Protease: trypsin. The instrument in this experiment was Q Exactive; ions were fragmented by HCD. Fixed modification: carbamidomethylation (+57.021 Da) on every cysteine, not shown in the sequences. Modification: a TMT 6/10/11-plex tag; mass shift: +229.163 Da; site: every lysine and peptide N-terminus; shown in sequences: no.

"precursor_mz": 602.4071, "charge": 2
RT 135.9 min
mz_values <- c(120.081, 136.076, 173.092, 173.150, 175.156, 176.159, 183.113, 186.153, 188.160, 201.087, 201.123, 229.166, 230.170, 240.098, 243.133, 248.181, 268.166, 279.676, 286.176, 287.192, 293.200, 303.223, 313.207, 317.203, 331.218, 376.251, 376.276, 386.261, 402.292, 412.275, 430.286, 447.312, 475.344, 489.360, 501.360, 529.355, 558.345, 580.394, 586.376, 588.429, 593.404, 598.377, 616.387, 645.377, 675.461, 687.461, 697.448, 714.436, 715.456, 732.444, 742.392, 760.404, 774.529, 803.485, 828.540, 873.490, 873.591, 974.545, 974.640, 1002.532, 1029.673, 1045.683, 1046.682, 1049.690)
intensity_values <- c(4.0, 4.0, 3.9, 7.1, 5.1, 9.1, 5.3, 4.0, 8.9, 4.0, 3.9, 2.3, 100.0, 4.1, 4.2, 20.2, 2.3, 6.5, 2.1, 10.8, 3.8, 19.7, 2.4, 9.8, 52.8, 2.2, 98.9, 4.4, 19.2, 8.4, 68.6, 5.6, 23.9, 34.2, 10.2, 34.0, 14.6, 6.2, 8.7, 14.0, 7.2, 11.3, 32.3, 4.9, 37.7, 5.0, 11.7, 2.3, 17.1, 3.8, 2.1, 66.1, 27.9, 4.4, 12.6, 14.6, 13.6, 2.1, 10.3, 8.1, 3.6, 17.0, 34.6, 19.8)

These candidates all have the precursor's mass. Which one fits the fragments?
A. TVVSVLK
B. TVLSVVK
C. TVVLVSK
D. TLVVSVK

A, sequence TVVSVLK.

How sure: confident
Identified fragments: 230.17 tag ion, 268.17 int. VVS-H2O, 286.18 int. VVS, 303.22 a1, 331.22 b1, 376.28 y1, 402.29 a2, 412.28 b2-H2O, 430.29 b2, 489.36 y2, 501.36 a3, 529.36 b3, 588.43 y3, 593.40 prec-H2O 2+, 598.38 b4-H2O, 616.39 b4, 675.46 y4, 687.46 a5, 697.45 b5-H2O, 715.46 b5, 774.53 y5, 828.54 b6, 873.59 y6
Probably co-isolated: SLQSDLEAEQVK/3 at m/z 602.34, with 475.34 y2, 558.35 b3, 645.38 b4, 732.44 y4, 760.40 b5, 803.49 y5, 873.49 b6, 1002.53 b7